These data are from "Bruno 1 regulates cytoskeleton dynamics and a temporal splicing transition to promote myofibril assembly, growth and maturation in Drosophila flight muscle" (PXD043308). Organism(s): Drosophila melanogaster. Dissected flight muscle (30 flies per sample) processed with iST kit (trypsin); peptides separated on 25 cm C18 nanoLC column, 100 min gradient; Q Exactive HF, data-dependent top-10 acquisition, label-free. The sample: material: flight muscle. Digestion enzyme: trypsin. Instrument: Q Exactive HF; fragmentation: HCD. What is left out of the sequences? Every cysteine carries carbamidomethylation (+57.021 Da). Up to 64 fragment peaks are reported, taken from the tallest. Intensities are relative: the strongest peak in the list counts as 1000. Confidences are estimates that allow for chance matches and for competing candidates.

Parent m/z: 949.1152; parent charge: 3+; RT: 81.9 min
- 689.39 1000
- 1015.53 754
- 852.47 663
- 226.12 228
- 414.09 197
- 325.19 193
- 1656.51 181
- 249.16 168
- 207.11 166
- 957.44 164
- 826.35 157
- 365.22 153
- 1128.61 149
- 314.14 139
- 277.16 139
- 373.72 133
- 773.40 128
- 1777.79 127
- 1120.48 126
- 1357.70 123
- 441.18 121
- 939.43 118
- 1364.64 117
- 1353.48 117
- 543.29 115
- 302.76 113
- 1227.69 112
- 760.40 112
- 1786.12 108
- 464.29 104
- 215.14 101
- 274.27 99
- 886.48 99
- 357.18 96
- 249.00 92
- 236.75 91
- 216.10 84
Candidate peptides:
1) LYFDM[+15.9949]GTLYQSFANYYYPQVFAK [0.90]
Modifications: oxidation on M5
Elemental formula: C138H185N27O37S
Precursor mass error: +3.2 ppm
Explained intensity: 63%
Cleavages seen: 8 of 22
Source protein: Glutathione S-transferase D1 (GstD1, P20432)
Species: Drosophila melanogaster
Order taken from the database: L1-Y2, F3-L8, Q10-Y15, P18-Q19, F21-K23
Matched peaks: 689.39 is y6, 1015.53 is y8, 852.47 is y7, 226.12 is int PQ, 325.19 is int PQV, 249.16 is a2, 957.44 is b8, 826.35 is b7-H2O, 365.22 is y3, 277.16 is b2, 1120.48 is b9, 441.18 is int NYY, 939.43 is b8-H2O, 543.29 is int PQVFA, 464.29 is y4, 215.14 is int TL